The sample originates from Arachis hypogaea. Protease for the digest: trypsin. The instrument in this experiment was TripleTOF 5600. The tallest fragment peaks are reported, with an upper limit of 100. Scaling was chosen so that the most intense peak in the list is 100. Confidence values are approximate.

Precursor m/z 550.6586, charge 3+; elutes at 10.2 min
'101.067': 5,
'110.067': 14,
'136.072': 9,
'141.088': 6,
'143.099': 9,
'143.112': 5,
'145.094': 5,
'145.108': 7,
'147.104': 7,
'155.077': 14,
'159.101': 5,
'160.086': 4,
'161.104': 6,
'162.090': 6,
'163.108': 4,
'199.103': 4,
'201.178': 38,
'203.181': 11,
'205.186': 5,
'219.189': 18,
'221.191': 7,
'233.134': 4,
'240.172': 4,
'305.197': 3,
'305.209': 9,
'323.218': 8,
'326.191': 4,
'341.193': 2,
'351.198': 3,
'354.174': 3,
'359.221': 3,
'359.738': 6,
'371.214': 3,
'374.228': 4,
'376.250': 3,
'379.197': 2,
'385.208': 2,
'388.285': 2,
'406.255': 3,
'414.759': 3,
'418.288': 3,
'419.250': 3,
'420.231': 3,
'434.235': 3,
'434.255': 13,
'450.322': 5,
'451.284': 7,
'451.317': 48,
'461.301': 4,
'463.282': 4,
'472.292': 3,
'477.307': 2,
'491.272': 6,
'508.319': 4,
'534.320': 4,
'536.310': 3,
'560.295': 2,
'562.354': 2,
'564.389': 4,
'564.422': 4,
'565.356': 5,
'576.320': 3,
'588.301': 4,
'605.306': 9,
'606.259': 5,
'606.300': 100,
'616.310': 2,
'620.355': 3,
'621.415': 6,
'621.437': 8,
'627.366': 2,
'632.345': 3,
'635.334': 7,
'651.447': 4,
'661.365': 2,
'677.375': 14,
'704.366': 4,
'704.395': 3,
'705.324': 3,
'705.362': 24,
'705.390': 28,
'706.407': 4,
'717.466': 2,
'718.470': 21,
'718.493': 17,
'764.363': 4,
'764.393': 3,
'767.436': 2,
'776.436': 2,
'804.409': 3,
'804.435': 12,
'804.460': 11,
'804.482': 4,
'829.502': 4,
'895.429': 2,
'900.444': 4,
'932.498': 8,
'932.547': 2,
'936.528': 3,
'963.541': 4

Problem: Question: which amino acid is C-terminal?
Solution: K = lysine.

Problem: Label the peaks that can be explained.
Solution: 451.317 = y1; 564.389 = y2; 621.415 = y3; 718.470 = y4; 359.738 = y4++; 434.255 = b1; 491.272 = b2; 606.300 = b3; 705.362 = b4; 804.435 = b5; 932.498 = b6; 829.502 = y5-NH3; 588.301 = b3-H2O; 406.255 = a1; 463.282 = a2; 677.375 = a4; 776.436 = a5; 305.209 = intact tag

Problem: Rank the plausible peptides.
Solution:
1. [iTRAQ8plex]-EGDVVQPGIK[iTRAQ8plex]: 0.99

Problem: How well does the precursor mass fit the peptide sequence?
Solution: The expected m/z is 550.6609, making the error -4.2 ppm.

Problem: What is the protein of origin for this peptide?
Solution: dihydrolipoyllysine-residue succinyltransferase (Ahy_B04g069471, A0A444ZCQ1), residues 190 to 199 (not unique: other genes encoding it, 1).